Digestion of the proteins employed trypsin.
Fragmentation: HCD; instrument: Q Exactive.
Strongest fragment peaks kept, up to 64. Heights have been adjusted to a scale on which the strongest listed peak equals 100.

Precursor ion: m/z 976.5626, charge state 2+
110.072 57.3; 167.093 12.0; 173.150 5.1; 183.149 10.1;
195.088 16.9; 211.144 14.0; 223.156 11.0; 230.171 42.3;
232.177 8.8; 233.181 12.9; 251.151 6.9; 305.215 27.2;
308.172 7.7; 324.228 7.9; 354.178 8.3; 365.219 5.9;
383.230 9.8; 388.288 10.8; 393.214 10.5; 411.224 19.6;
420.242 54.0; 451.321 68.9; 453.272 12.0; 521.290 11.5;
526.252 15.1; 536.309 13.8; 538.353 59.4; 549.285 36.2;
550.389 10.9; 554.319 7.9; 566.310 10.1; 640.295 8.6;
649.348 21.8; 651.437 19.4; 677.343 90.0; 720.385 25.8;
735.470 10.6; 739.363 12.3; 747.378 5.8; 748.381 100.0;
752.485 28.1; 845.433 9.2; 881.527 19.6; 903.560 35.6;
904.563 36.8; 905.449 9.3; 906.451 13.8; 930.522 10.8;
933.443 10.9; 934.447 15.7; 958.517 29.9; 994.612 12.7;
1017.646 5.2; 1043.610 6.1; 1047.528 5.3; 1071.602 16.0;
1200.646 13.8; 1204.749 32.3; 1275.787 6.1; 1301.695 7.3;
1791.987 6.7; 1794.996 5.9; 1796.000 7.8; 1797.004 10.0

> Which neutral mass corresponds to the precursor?
It is 1951.111 Da, since (m/z − 1.00728) × 2 gives that value.

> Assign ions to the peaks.
y1 +K[TMTpro]: 451.321
y2 +S: 538.353
y3 +I: 651.437
y4 +T: 752.485
y5 +E: 881.527
y6 +L: 994.612
y8 +PL: 1204.749
y9 +A: 1275.787
b1 +[TMTpro]-D: 420.242
b2 +E: 549.285
b3 +Q: 677.343
b4 +A: 748.381
b5 +P: 845.433
b6 +L: 958.517
b7 +L: 1071.602
b8 +E: 1200.646
b9 +T: 1301.695
a2: 521.290
a3: 649.348
a4: 720.385
a6: 930.522
a7: 1043.610
int PL-28: 183.149
int PL: 211.144
int PLL: 324.228
int PLLE: 453.272
int PLLET: 554.319
tag ion: 305.215

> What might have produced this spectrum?
1. [TMTpro]-DEQAPLLETISK[TMTpro], high

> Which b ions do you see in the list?
b1, b2, b3, b4, b5, b6, b7, b8 and b9.